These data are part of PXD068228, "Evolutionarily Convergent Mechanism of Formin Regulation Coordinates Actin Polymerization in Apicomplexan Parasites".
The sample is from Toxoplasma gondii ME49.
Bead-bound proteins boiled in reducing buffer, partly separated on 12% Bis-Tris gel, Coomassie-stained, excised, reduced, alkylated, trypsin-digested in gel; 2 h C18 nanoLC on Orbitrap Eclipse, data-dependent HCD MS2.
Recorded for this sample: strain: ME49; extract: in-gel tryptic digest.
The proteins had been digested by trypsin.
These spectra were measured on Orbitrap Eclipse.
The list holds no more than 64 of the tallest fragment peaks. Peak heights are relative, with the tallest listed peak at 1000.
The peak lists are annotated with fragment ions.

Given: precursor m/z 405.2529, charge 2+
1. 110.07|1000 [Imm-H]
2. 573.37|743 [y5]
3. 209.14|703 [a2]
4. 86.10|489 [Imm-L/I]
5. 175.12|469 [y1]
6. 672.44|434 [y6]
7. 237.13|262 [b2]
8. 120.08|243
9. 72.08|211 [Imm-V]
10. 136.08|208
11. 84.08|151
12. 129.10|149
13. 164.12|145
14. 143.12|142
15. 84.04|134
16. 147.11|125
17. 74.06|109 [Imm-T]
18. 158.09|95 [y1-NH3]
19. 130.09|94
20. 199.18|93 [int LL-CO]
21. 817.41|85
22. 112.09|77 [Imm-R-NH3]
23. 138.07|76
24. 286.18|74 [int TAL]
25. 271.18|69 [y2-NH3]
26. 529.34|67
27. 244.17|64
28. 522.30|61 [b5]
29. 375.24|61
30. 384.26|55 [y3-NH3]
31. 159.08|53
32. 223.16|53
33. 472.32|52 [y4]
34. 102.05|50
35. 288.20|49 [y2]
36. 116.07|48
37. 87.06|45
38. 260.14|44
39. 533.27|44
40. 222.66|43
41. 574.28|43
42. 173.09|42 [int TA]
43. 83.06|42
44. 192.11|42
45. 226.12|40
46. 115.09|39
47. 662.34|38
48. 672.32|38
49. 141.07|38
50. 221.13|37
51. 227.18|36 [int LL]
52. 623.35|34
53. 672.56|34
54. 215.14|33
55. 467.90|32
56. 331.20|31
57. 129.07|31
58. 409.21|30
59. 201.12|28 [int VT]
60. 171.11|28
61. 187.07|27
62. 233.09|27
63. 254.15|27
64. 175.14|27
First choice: HVTALLR
ID confidence: 99%
PTMs: none | Formula: C36H64N12O9 | Precursor mass error: -0.8 ppm | Cleavages seen: 5 of 6 | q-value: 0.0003 | Protein: Uncharacterized protein (TGME49_275490, S8EZ80) | Position in protein: 1777-1783 | Taxon: Toxoplasma gondii | Precursor neutral mass: 808.491 Da